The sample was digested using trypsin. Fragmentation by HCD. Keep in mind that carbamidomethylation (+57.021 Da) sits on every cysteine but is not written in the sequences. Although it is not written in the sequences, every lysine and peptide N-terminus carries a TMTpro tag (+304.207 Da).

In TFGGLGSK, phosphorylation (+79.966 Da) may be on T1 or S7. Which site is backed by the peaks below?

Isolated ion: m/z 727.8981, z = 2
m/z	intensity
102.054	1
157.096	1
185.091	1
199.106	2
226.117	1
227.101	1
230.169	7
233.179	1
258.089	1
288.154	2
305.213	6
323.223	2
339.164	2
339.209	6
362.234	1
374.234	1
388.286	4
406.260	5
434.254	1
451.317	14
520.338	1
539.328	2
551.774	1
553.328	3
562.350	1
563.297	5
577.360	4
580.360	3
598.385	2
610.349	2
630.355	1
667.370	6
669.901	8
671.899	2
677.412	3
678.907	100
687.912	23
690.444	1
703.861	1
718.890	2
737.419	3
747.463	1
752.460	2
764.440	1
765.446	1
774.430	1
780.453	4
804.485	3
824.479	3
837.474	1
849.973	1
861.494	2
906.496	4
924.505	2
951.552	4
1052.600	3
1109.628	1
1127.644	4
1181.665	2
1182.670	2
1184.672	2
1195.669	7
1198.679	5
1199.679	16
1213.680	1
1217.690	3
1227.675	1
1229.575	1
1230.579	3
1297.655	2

S7 accounts for b1 at 406.260, b4 at 667.370 and b5 at 780.453, which T1 cannot do. S7 bears the modification, and the peptide is TFGGLGS[Phospho]K.

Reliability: 99%
Interpreted peaks: 451.317 [y1]; 406.260 [b1]; 553.328 [b2]; 610.349 [b3]; 667.370 [b4]; 780.453 [b5]; 837.474 [b6]; 520.338 [y2-98]; 577.360 [y3-98]; 690.444 [y4-98]; 747.463 [y5-98]; 374.234 [y5-98^2]; 804.485 [y6-98]; 951.552 [y7-98]; 906.496 [b7-98]; 752.460 [a5]; 678.907 [prec-98^2]; 718.890 [prec-18^2]; 305.213 [intact tag]